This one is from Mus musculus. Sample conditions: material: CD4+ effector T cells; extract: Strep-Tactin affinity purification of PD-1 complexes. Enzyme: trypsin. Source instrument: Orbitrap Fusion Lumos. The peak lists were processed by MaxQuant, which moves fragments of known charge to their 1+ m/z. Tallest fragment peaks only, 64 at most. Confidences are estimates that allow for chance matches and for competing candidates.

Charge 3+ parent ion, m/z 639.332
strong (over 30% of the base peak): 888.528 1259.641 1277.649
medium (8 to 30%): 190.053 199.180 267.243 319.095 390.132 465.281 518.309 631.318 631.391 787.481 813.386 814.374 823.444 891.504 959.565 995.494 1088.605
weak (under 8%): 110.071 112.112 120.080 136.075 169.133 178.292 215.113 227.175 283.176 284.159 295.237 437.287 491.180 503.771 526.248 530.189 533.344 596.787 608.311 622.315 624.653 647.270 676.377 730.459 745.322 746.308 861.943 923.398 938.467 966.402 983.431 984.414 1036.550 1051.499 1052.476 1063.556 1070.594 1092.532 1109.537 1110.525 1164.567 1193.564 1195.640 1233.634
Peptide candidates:
1. KPGQEVFKSEFSEYIK (0.30)
Observed mass: 1914.974 Da
Marked peaks: 1277.649 = b_11, 1259.641 = b_11-H2O, 283.176 = b_3, 136.075 = Imm-Y, 120.080 = Imm-F, 622.315 = b_6-NH3